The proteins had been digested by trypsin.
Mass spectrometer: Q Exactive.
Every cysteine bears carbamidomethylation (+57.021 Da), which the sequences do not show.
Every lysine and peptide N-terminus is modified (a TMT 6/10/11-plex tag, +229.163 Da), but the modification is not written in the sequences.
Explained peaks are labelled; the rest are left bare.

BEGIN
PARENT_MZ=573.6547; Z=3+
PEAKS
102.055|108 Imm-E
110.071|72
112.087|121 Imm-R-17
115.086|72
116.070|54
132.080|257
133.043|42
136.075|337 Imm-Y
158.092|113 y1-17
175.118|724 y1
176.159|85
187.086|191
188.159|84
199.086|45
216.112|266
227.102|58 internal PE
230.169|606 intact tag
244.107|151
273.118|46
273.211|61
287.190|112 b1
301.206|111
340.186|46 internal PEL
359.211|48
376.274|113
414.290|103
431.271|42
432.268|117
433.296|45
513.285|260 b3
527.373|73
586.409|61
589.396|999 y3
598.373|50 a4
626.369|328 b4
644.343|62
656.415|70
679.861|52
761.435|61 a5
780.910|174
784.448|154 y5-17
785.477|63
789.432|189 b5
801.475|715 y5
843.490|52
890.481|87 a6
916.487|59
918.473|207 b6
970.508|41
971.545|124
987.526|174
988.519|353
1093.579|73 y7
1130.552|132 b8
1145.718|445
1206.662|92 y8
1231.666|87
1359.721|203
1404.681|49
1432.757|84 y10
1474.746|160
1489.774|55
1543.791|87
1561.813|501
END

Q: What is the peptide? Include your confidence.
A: GPELYEPDGKR
How sure: 0.99
Alternative assignments: none in contention

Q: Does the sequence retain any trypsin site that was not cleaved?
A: The peptide has 1, after K10.

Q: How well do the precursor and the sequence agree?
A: The theoretical m/z is 573.6541, which gives an error of +1.0 ppm.

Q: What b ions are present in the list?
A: b1, b3, b4, b5, b6 and b8.

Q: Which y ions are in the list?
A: y1, y3, y5, y7, y8 and y10.